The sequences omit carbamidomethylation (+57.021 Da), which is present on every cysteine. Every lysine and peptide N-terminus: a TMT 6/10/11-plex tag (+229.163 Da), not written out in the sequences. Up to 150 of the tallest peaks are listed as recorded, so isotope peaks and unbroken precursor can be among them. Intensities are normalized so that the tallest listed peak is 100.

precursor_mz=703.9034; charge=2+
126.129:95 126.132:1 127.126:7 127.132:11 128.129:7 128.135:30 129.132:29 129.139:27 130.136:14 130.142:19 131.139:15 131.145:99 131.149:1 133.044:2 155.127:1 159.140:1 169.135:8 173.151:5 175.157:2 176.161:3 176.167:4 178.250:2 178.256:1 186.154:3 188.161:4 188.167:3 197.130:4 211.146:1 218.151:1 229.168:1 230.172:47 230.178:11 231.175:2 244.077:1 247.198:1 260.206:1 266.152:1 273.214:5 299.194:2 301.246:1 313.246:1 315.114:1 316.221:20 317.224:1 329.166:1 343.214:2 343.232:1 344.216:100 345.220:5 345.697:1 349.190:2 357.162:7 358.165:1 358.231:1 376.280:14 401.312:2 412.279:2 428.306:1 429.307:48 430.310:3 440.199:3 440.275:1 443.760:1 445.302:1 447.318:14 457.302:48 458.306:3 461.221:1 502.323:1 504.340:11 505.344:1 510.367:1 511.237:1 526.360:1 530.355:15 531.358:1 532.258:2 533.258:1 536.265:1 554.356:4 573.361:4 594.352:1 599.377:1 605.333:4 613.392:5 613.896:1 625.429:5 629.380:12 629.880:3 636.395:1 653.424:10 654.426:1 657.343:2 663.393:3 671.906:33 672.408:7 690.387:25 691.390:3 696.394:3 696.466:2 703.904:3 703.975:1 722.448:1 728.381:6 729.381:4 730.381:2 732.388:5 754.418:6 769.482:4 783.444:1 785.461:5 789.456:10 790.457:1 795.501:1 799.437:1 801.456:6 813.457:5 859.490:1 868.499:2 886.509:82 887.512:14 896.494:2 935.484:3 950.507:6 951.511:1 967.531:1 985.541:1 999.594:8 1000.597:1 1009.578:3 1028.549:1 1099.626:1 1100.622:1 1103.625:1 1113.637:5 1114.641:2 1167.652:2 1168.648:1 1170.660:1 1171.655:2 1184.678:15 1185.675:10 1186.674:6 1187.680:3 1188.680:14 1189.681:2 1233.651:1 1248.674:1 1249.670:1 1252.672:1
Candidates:
1. NIPVCM[Oxidation]AK, probability 99%
Calculated mass: 1405.7827 Da
Precursor error: +6.8 ppm
Bond coverage: 7 of 7
Protein's organism: Desulfitobacterium hafniense
Residues whose order the peaks leave open: none
Peaks accounted for: 126.129: reporter, 126.132: reporter, 127.126: reporter, 127.132: reporter, 128.129: reporter, 128.135: reporter, 129.132: reporter, 129.139: reporter, 130.136: reporter, 130.142: reporter, 131.139: reporter, 131.145: reporter, 131.149: reporter, 133.044: immonium C(cam), 230.172: intact tag, 231.175: intact tag 13C, 316.221: a1, 317.224: a1 13C, 344.216: b1, 345.220: b1 13C, 357.162: int. PVC, 358.165: int. PVC 13C, 376.280: y1, 429.307: a2, 430.310: a2 13C, 440.275: b2-NH3, 447.318: y2, 457.302: b2, 458.306: b2 13C, 526.360: a3, 530.355: y3-CH4SO, 531.358: y3-CH4SO 13C, 554.356: b3, 594.352: y3, 625.429: a4, 636.395: b4-NH3, 653.424: b4, 654.426: b4 13C, 671.906: p-CH4SO++, 672.408: p-CH4SO++ 13C, 690.387: y4-CH4SO, 691.390: y4-CH4SO 13C, 703.904: p++, 785.461: a5, 789.456: y5-CH4SO, 790.457: y5-CH4SO 13C, 813.457: b5, 886.509: y6-CH4SO, 887.512: y6-CH4SO 13C, 896.494: b6-CH4SO, 950.507: y6, 951.511: y6 13C, 967.531: b7-CH4SO, 999.594: y7-CH4SO, 1000.597: y7-CH4SO 13C

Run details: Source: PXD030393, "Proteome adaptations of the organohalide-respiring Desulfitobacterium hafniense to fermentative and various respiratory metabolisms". Material from Desulfitobacterium hafniense DCB-2 was analysed. Sample conditions: strain: DCB-2; material: cells; extract: OFF-Gel peptide fraction; fraction: 12. The digesting enzyme was trypsin. Instrument and fragmentation method: Orbitrap Fusion Lumos, HCD.